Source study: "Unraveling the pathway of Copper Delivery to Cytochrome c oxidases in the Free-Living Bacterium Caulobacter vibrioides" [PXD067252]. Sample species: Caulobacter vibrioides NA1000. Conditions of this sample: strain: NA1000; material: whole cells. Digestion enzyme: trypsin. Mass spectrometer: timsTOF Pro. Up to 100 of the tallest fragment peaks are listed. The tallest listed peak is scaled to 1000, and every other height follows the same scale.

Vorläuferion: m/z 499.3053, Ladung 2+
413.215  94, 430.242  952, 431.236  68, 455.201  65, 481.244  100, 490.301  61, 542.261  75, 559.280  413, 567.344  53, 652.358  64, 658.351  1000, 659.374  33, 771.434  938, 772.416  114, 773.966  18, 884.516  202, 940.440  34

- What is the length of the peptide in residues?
  It has 9 residues.

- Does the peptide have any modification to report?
  No.

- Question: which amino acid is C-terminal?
  It is arginine (R).

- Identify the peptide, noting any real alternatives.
  LLLVEPSAR
How sure: confident

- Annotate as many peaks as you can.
  413.215 = y4-NH3, 430.242 = y4, 490.301 = precursor-H2O++, 542.261 = y5-NH3, 559.280 = y5, 658.351 = y6, 771.434 = y7, 884.516 = y8

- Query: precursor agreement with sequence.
  Since the calculated m/z is 499.3057, the error works out to -0.7 ppm.

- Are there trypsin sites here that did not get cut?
  Zero.

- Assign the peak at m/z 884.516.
  The identity of the m/z 884.516 peak is y8: the last 8 residues (LLVEPSAR), charge 1+.